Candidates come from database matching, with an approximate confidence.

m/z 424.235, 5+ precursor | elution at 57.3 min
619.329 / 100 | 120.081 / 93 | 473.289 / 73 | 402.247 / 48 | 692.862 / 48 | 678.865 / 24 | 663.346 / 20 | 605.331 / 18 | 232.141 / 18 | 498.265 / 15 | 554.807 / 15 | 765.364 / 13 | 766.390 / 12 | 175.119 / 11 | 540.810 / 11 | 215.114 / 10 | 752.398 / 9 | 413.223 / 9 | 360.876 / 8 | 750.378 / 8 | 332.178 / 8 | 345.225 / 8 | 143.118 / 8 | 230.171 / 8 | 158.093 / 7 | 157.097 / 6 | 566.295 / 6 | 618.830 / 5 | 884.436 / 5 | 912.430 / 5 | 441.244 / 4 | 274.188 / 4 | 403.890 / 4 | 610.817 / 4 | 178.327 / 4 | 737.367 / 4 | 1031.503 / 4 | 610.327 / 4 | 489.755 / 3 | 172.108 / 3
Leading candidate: [TMT6plex]-KDHRDNLEFFLAGIGR [0.90] / K[TMT6plex]DHRDNLEFFLAGIGR [0.10]
The site of the modification is ambiguous.
Molecular formula: C92[13C]4H150N27[15N]O26
Bond coverage: 11 of 15
Neutral mass: 2116.139 Da
Labelled peaks, taking the likeliest candidate: imm. F = 120.081 | y(1)-NH3 = 158.093 | y(1) = 175.119 | y(2)-NH3 = 215.114 | intact tag = 230.171 | y(2) = 232.141 | y(3) = 345.225 | y(4) = 402.247 | b(8)+++ = 413.223 | b(5)++ = 441.244 | b(2) = 473.289 | b(6)-NH3++ = 489.755 | b(6)++ = 498.265 | b(7)++ = 554.807 | b(8)-H2O++ = 610.327 | b(8)-NH3++ = 610.817 | b(8)++ = 619.329 | b(9)++ = 692.862 | b(10)++ = 766.390

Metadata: This one is from Homo sapiens. Experimental condition: material: cultured cells. Protein digestion was performed with trypsin. Fragmentation by HCD; spectra measured on Orbitrap Fusion Lumos.